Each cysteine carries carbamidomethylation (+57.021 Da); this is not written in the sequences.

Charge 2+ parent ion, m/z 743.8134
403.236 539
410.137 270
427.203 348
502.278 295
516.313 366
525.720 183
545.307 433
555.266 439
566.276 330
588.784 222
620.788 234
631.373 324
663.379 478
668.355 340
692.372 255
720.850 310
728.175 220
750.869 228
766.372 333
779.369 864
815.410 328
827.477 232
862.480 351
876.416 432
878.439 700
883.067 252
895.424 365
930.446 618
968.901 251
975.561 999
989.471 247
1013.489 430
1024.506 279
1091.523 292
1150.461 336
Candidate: MDYM[Oxidation]DFIQDHR, very likely
Modifications: oxidation on M4 | Molecular formula: C63H91N17O21S2 | Calculated mass: 1485.6017 Da | Intensity explained: 18% | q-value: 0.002 | Order not fixed by the main ion series: M1-Y3, D9-R11
Interpreted peaks: 410.14 is b3 | 427.20 is y3 | 555.27 is y4 | 668.36 is y5 | 815.41 is y6 | 930.45 is y7

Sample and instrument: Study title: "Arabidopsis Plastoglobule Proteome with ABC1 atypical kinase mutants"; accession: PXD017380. The biological material was derived from Arabidopsis thaliana. The study asks how loss of ABC1 atypical kinases changes the protein composition of chloroplast plastoglobules and thylakoids in Arabidopsis. Wild type and null mutants abc1k1, abc1k3 and abc1k6 were grown on soil, and plastoglobule and thylakoid proteins were separated on two gels (biological replicates). Each lane was cut into gel slices and analysed by label-free LC-MS/MS. Sample conditions: strain: Col-0; time: 2.5 weeks growth; medium: soil, 16 hour photoperiod. Digestion: trypsin. What were the spectra measured on? Q Exactive.